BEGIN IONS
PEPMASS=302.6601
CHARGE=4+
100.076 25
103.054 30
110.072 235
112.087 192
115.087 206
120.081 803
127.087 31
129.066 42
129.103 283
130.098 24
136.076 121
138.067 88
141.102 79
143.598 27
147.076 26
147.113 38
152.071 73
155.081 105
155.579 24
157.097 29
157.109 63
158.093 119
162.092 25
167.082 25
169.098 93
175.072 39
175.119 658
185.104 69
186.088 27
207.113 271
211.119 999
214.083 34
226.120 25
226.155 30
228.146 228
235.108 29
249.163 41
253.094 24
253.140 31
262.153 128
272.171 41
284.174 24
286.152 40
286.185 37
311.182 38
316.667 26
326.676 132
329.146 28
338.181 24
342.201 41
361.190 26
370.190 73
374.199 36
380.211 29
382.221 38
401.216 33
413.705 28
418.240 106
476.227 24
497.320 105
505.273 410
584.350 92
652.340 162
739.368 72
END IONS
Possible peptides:
1) ARPGSSFSDKR [firm]
Mods: none; Chemical formula: C50H82N18O17; Monoisotopic mass: 1206.6105 Da; Intensity explained: 69%; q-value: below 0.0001; Protein match: CCHC-type domain-containing protein (NCU00483, Q7RWU4); Protein positions: 229-239
Explained peaks:
m/z 112.087: imm R-NH3
m/z 120.081: imm F
m/z 127.087: internal PG-CO
m/z 143.598: y(2)-NH3^2
m/z 147.076: internal SS-CO
m/z 155.081: internal PG
m/z 157.109: y(1)-H2O
m/z 158.093: y(1)-NH3
m/z 169.098: y(4)^3
m/z 175.072: internal SS
m/z 175.119: y(1)
m/z 207.113: internal SF-CO
m/z 211.119: b(2)-NH3
m/z 226.120: b(5)-H2O^2
m/z 228.146: b(2)
m/z 235.108: internal SF
m/z 253.140: y(4)^2
m/z 286.185: y(2)-NH3
m/z 311.182: internal RPG
m/z 326.676: y(5)^2
m/z 329.146: internal PGSS
m/z 361.190: y(6)-H2O^2
m/z 370.190: y(6)^2
m/z 382.221: b(4)
m/z 401.216: y(3)-NH3
m/z 413.705: y(7)^2
m/z 418.240: y(3)
m/z 505.273: y(4)
m/z 652.340: y(5)
m/z 739.368: y(6)

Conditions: Species sampled: Neurospora crassa. The sample: strain: FGSC 2489; genotype: wild type; medium: Vogel's salts, pre-grown on 2% sucrose; treatment: D-galacturonic acid + L-rhamnose; dose: 1 mM each; time: 2 minute. Peptides were generated by digestion with trypsin. Acquisition instrument: Q Exactive.